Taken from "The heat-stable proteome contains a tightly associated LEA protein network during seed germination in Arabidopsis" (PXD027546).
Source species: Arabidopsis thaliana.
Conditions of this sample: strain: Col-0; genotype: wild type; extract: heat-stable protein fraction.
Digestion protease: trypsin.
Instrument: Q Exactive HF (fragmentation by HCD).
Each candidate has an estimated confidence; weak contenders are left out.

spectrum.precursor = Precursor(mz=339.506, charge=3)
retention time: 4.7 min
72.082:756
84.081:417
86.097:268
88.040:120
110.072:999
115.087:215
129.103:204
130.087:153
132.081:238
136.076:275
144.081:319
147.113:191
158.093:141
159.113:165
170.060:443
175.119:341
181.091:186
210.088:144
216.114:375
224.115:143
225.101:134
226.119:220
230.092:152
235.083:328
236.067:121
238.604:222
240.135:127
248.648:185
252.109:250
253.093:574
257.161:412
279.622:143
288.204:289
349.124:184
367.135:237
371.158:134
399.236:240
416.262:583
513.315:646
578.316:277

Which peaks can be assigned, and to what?
y1 +R at 175.119, y2 +L at 288.204, y3 +Q at 416.262, y4 +P at 513.315, y4 2+ at 257.161, b2 +DH at 253.093, b3 +N at 367.135, y1-NH3 at 158.093, y3-NH3 at 399.236, y4-NH3 2+ at 248.648, b2-H2O at 235.083, b3-H2O at 349.124, a1 at 88.040, a2 at 225.101, int. HN-CO at 224.115, int. PQ at 226.119, int. HN at 252.109, immonium L/I at 86.097, immonium H at 110.072

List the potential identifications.
DHNHPQLR - 99%

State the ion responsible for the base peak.
The ion observed at m/z 110.072 is immonium H. It represents the immonium ion of histidine.

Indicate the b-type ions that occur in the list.
b2 and b3.

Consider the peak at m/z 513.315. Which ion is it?
That's y4 at m/z 513.315, in other words the last 4 residues (PQLR), charge 1+.